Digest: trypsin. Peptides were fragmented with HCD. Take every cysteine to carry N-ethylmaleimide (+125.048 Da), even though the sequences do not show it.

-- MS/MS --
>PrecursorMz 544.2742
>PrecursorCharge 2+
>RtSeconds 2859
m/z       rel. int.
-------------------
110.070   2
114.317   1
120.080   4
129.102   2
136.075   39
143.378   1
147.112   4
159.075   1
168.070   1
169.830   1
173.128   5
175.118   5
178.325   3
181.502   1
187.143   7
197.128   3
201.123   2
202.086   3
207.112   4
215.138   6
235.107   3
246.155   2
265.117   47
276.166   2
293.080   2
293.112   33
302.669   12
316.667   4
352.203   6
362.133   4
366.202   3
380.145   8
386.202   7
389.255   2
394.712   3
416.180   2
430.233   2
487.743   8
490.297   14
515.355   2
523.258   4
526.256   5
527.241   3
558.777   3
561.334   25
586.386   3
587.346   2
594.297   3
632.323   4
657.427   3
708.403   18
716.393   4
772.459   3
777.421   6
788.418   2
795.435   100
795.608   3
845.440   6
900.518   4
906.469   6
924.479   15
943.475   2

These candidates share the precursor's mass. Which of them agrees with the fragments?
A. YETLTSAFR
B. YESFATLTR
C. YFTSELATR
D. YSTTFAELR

Answer: B
Matched fragment ions of the b and y series: 4 for A, 9 for B, 4 for C and 2 for D.

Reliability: very strong, 99%
Matched peaks:
ion	m/z
y7	795.435
a2	265.117
imm. Y	136.075
b2	293.112
y5	561.334
y6	708.403
y8	924.479
y4	490.297
b3	380.145
int TL-CO	187.143
y7-H2O	777.421
int TL	215.138
y8-H2O	906.469
y1	175.118
b3-H2O	362.133
int SF-CO	207.112
imm. F	120.080
int TL-H2O	197.128
int SF	235.107
y2	276.166